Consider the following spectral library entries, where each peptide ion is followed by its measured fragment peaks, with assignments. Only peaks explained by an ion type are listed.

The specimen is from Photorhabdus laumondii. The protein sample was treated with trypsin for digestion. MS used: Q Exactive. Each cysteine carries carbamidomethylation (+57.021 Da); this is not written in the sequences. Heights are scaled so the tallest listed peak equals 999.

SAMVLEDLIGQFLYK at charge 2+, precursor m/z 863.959
m/z 120.0812; intensity 74; annotation F immonium,
m/z 129.1026; intensity 64; annotation y1-H2O,
m/z 130.0865; intensity 79; annotation y1-NH3,
m/z 131.0818; intensity 73; annotation a2,
m/z 136.0757; intensity 53; annotation Y immonium,
m/z 147.1129; intensity 176; annotation y1,
m/z 159.0767; intensity 166; annotation b2,
m/z 185.1650; intensity 68; annotation internal VL-CO,
m/z 186.0872; intensity 41; annotation internal GQ,
m/z 203.1215; intensity 190; annotation internal MV-CO,
m/z 213.1599; intensity 83; annotation internal VL,
m/z 215.1390; intensity 34; annotation internal LE-CO,
m/z 231.1163; intensity 141; annotation internal MV,
m/z 243.1339; intensity 61; annotation internal LE,
m/z 261.1603; intensity 41; annotation internal FL,
m/z 262.1219; intensity 32; annotation a3,
m/z 272.1052; intensity 32; annotation b3-H2O,
m/z 290.1170; intensity 999; annotation b3,
m/z 310.1765; intensity 324; annotation y2,
m/z 333.1559; intensity 143; annotation internal GQF,
m/z 342.2024; intensity 53; annotation internal VLE,
m/z 344.2011; intensity 38; annotation internal MVL,
m/z 358.1592; intensity 109; annotation internal LED,
m/z 361.1905; intensity 191; annotation a4,
m/z 371.1754; intensity 73; annotation b4-H2O,
m/z 389.1850; intensity 470; annotation b4,
m/z 423.2605; intensity 153; annotation y3,
m/z 446.2402; intensity 97; annotation internal IGQF,
m/z 457.2370; intensity 77; annotation internal VLED,
m/z 471.2456; intensity 67; annotation internal LEDL,
m/z 474.2772; intensity 57; annotation a5,
m/z 484.2592; intensity 60; annotation b5-H2O,
m/z 502.2703; intensity 132; annotation b5,
m/z 570.3289; intensity 309; annotation y4,
m/z 631.3170; intensity 54; annotation b6,
m/z 681.3666; intensity 42; annotation y5-NH3,
m/z 698.3884; intensity 99; annotation y5,
m/z 728.3242; intensity 68; annotation b7-H2O,
m/z 746.3393; intensity 118; annotation b7,
m/z 755.4090; intensity 815; annotation y6,
m/z 841.4136; intensity 38; annotation b8-H2O,
m/z 859.4240; intensity 86; annotation b8,
m/z 868.4924; intensity 378; annotation y7,
m/z 981.5778; intensity 175; annotation y8,
m/z 1096.6055; intensity 327; annotation y9,
m/z 1207.6392; intensity 60; annotation y10-H2O,
m/z 1225.6483; intensity 465; annotation y10,
m/z 1338.7325; intensity 498; annotation y11,
m/z 1437.8033; intensity 112; annotation y12
Assignment confidence: near certain

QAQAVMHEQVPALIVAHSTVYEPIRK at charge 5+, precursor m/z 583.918
m/z 200.1030; intensity 133; annotation b2,
m/z 209.1040; intensity 71; annotation internal AH,
m/z 257.1791; intensity 318; annotation y4^2+,
m/z 282.1812; intensity 148; annotation internal PAL,
m/z 293.1137; intensity 61; annotation internal YE,
m/z 311.1351; intensity 440; annotation b3-NH3,
m/z 312.6957; intensity 84; annotation y5-H2O^2+,
m/z 382.1722; intensity 165; annotation b4-NH3,
m/z 403.2323; intensity 62; annotation y6^2+,
m/z 416.2976; intensity 81; annotation y3,
m/z 481.2386; intensity 68; annotation b5-NH3,
m/z 503.2324; intensity 259; annotation b9-H2O^2+,
m/z 512.2358; intensity 69; annotation b9^2+,
m/z 513.3514; intensity 999; annotation y4,
m/z 526.2075; intensity 78; annotation internal MHEQ,
m/z 552.7670; intensity 361; annotation b10-H2O^2+,
m/z 561.7719; intensity 61; annotation b10^2+,
m/z 580.3204; intensity 82; annotation prec-H2O^5+,
m/z 580.5162; intensity 126; annotation prec-NH3^5+,
m/z 580.7147; intensity 87; annotation prec-NH3^5+ isotope,
m/z 598.6813; intensity 288; annotation y16^3+,
m/z 606.3300; intensity 61; annotation y10-H2O^2+,
m/z 615.3359; intensity 251; annotation y10^2+,
m/z 636.8118; intensity 245; annotation b12-H2O^2+,
m/z 642.3999; intensity 225; annotation y5,
m/z 645.8168; intensity 89; annotation b12^2+,
m/z 650.8549; intensity 237; annotation y11^2+,
m/z 691.3856; intensity 65; annotation y12-H2O^2+,
m/z 693.3569; intensity 205; annotation b13-H2O^2+,
m/z 700.3890; intensity 368; annotation y12^2+,
m/z 749.8970; intensity 62; annotation b14-H2O^2+,
m/z 756.9307; intensity 298; annotation y13^2+,
m/z 805.4578; intensity 322; annotation y6,
m/z 813.4728; intensity 210; annotation y14^2+,
m/z 848.9915; intensity 172; annotation y15^2+,
m/z 897.5201; intensity 350; annotation y16^2+,
m/z 904.5289; intensity 85; annotation y7,
m/z 1047.5538; intensity 69; annotation b20-NH3^2+,
m/z 1092.6055; intensity 232; annotation y9,
m/z 1104.5276; intensity 75; annotation b10-H2O,
m/z 1105.5143; intensity 152; annotation b10-NH3,
m/z 1122.5409; intensity 78; annotation b10,
m/z 1229.6658; intensity 69; annotation y10
Assignment confidence: near certain

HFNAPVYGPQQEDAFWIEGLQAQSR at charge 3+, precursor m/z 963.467
m/z 226.1186; intensity 72; annotation internal PQ,
m/z 262.1508; intensity 146; annotation y2,
m/z 272.1758; intensity 100; annotation internal WI-CO,
m/z 283.1412; intensity 55; annotation internal NAP,
m/z 285.1345; intensity 93; annotation b2,
m/z 300.1714; intensity 52; annotation internal WI,
m/z 334.1557; intensity 67; annotation internal FW,
m/z 354.1780; intensity 54; annotation internal PQQ,
m/z 381.1675; intensity 57; annotation b3-H2O,
m/z 390.2097; intensity 123; annotation y3,
m/z 399.1783; intensity 56; annotation b3,
m/z 411.1991; intensity 55; annotation internal GPQQ,
m/z 461.2468; intensity 280; annotation y4,
m/z 470.2148; intensity 295; annotation b4,
m/z 572.2792; intensity 36; annotation y5-NH3,
m/z 589.3057; intensity 317; annotation y5,
m/z 598.2476; intensity 63; annotation internal PQQED,
m/z 620.3036; intensity 39; annotation b11^2+,
m/z 638.3411; intensity 38; annotation a6,
m/z 666.3361; intensity 413; annotation b6,
m/z 684.8206; intensity 50; annotation b12^2+,
m/z 685.3201; intensity 52; annotation b12^2+ isotope,
m/z 702.3910; intensity 141; annotation y6,
m/z 742.3284; intensity 64; annotation b13^2+,
m/z 759.4110; intensity 796; annotation y7,
m/z 769.3373; intensity 37; annotation b14-NH3^2+,
m/z 777.8532; intensity 139; annotation b14^2+,
m/z 801.4160; intensity 62; annotation a7,
m/z 812.3735; intensity 45; annotation b7-NH3,
m/z 829.3995; intensity 454; annotation b7,
m/z 851.3875; intensity 91; annotation b15^2+,
m/z 851.8884; intensity 105; annotation b15^2+ isotope,
m/z 870.4394; intensity 59; annotation y8-H2O,
m/z 886.4208; intensity 246; annotation b8,
m/z 888.4537; intensity 999; annotation y8,
m/z 944.4251; intensity 109; annotation b16^2+,
m/z 1001.5388; intensity 724; annotation y9,
m/z 1085.4934; intensity 89; annotation b19-NH3^2+,
m/z 1111.5332; intensity 118; annotation b10,
m/z 1187.6179; intensity 548; annotation y10,
m/z 1239.5875; intensity 56; annotation b11,
m/z 1334.6873; intensity 216; annotation y11,
m/z 1368.6321; intensity 42; annotation b12,
m/z 1405.7261; intensity 79; annotation y12,
m/z 1483.6608; intensity 59; annotation b13,
m/z 1520.7474; intensity 90; annotation y13,
m/z 1554.7003; intensity 149; annotation b14,
m/z 1649.7915; intensity 61; annotation y14,
m/z 1701.7694; intensity 278; annotation b15,
m/z 1887.8552; intensity 45; annotation b16
Assignment confidence: near certain

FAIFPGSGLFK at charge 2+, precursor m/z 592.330
m/z 84.0816; intensity 29; annotation K-NH3 immonium,
m/z 86.0972; intensity 816; annotation L/I immonium,
m/z 120.0813; intensity 647; annotation F immonium,
m/z 129.1026; intensity 42; annotation y1-H2O,
m/z 130.0864; intensity 22; annotation y1-NH3,
m/z 147.1132; intensity 42; annotation y1,
m/z 157.1338; intensity 62; annotation internal AI-CO,
m/z 185.1287; intensity 97; annotation internal AI,
m/z 191.1182; intensity 331; annotation a2,
m/z 217.1344; intensity 14; annotation internal FP-CO,
m/z 219.1132; intensity 738; annotation b2,
m/z 233.1654; intensity 193; annotation internal IF-CO,
m/z 245.1285; intensity 15; annotation internal FP,
m/z 261.1600; intensity 53; annotation internal IF,
m/z 294.1816; intensity 48; annotation y2,
m/z 299.1357; intensity 25; annotation internal PGSG,
m/z 332.1973; intensity 331; annotation b3,
m/z 353.2004; intensity 213; annotation y7^2+,
m/z 407.2677; intensity 22; annotation y3,
m/z 412.2190; intensity 89; annotation internal PGSGL,
m/z 426.7345; intensity 62; annotation y8^2+,
m/z 464.2881; intensity 27; annotation y4,
m/z 551.3185; intensity 32; annotation y5,
m/z 559.2879; intensity 90; annotation internal PGSGLF,
m/z 608.3406; intensity 96; annotation y6,
m/z 687.3862; intensity 59; annotation y7-H2O,
m/z 705.3940; intensity 999; annotation y7,
m/z 834.4587; intensity 39; annotation y8-H2O,
m/z 852.4622; intensity 414; annotation y8,
m/z 965.5466; intensity 144; annotation y9,
m/z 1036.5864; intensity 46; annotation y10
Assignment confidence: near certain